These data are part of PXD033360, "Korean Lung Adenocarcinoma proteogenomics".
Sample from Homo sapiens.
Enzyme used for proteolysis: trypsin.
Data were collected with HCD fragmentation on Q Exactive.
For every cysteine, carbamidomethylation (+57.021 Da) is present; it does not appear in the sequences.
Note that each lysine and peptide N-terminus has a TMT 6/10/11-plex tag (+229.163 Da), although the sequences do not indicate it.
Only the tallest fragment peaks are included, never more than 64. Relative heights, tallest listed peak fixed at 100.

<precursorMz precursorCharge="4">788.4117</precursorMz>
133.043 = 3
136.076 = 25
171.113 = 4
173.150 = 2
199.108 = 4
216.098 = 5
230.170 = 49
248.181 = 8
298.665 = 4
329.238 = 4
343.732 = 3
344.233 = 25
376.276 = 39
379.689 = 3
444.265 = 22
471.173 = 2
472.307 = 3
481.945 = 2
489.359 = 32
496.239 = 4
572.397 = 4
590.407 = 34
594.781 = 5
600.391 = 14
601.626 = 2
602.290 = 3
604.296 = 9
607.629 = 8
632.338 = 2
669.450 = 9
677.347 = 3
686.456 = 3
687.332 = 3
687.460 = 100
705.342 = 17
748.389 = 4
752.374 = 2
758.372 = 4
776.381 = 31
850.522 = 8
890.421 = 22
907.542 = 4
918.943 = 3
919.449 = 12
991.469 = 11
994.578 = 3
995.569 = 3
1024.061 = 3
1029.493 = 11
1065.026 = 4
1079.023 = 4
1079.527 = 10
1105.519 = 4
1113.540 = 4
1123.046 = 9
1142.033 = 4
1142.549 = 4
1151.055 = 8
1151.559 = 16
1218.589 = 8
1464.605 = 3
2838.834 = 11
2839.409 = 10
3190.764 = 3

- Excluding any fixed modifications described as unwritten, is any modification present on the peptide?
  No, none.

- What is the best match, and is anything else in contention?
  VDCTANTNTCNKYGVSGYPTLK
Confidence: firm, 99%
Lower-ranked matches: -

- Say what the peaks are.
  133.043 = Imm-C(cam), 136.076 = Imm-Y, 171.113 = internal PT-CO, 199.108 = internal PT, 216.098 = internal NT, 230.170 = whole tag, 329.238 = b1, 344.233 = y4^2, 376.276 = y1, 444.265 = b2, 472.307 = internal NK, 489.359 = y2, 572.397 = y3-H2O, 590.407 = y3, 604.296 = b3, 632.338 = internal CNK, 669.450 = y4-H2O, 677.347 = a4, 687.332 = b4-H2O, 687.460 = y4, 705.342 = b4, 748.389 = a5, 758.372 = b5-H2O, 776.381 = b5, 850.522 = y5, 890.421 = b6, 907.542 = y6, 919.449 = b12^2, 991.469 = b7, 994.578 = y7, 1029.493 = b14^2, 1079.023 = b15^2, 1079.527 = b15^2+i, 1105.519 = b8, 1113.540 = b16-H2O^2, 1142.549 = b17-NH3^2, 1151.055 = b17^2, 1151.559 = b17^2+i

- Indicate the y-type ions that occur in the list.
  y1, y2, y3, y4, y5, y6 and y7.

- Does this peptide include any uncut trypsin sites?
  Missed cleavage count: 1; located after K12.